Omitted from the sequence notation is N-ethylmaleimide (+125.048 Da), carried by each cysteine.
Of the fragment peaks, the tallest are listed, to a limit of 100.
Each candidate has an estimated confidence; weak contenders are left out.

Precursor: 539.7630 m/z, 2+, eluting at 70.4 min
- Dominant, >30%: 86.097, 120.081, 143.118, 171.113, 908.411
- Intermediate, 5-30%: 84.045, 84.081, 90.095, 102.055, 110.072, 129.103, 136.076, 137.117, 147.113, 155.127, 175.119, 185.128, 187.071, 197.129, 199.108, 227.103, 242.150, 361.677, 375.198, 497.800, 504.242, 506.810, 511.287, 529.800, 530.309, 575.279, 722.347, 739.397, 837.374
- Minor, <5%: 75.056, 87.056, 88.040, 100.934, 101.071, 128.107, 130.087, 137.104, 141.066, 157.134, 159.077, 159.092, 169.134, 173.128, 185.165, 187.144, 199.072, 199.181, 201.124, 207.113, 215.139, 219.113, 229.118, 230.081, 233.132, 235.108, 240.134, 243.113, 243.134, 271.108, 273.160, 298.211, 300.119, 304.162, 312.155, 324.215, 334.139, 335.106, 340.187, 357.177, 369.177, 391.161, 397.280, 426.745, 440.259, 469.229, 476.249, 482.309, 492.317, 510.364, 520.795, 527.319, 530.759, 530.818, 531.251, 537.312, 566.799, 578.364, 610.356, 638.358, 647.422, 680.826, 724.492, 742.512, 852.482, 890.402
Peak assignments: y1 +R = 175.119; y2 +E = 304.162; y3 +A = 375.198; y6 +FAE = 722.347; y6^2 = 361.677; y7 +D = 837.374; y8 +A = 908.411; b2 +GI = 171.113; b3 +A = 242.150; b4 +D = 357.177; b5 +F = 504.242; b6 +A = 575.279; y8-H2O = 890.402; a2 = 143.118; a5 = 476.249; p-H2O^2 = 530.759; p-NH3^2 = 531.251; int IA-CO = 157.134; int AD-CO = 159.077; int IA = 185.128; int AD = 187.071; int FA = 219.113; int ADF = 334.139; immonium E-H2O = 84.045; immonium L/I = 86.097; immonium D = 88.040; immonium E = 102.055; immonium F = 120.081
Candidate: GIADFAEAER
Confidence: 0.99
Chemical formula: C46H71N13O17; Theoretical neutral mass: 1077.5091 Da; Mass error: +2.2 ppm; Bonds covered: 8 of 9; Source protein: RE66761p (Tom70, Q8MT29); Protein positions: 353-362; Taxon: Drosophila melanogaster; Order not shown by the fragments: G1-I2

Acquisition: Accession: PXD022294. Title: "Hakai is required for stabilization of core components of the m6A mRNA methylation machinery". Sample from Drosophila melanogaster. Sample conditions: strain: S2R+; material: cells; silac mix: Hakai knockdown (heavy) vs lacZ control knockdown (light), forward. The protease here was trypsin. The spectra come from Q Exactive Plus, and fragmentation was by HCD.